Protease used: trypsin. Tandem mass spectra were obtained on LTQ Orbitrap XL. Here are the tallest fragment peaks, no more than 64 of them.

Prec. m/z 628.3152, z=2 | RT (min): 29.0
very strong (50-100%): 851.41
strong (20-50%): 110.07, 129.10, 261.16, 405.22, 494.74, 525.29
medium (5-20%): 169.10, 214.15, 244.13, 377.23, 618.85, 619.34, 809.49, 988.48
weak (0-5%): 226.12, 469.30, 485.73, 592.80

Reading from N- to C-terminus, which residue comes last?
The residue is arginine (R).

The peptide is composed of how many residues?
Residues: 11.

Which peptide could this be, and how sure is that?
- APVHPNDHVNR 98%

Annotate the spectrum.
Imm-H = 110.07 | b(2) = 169.10 | a(4) = 377.23 | b(4) = 405.22 | y(8)-H2O++ = 485.73 | y(8)++ = 494.74 | y(4) = 525.29 | y(10)++ = 592.80 | y(7) = 851.41 | y(8) = 988.48

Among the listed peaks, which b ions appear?
b2 and b4.

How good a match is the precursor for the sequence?
Theoretical m/z = 628.3182, thus error = -4.7 ppm.

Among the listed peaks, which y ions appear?
y4, y7, y8 and y10.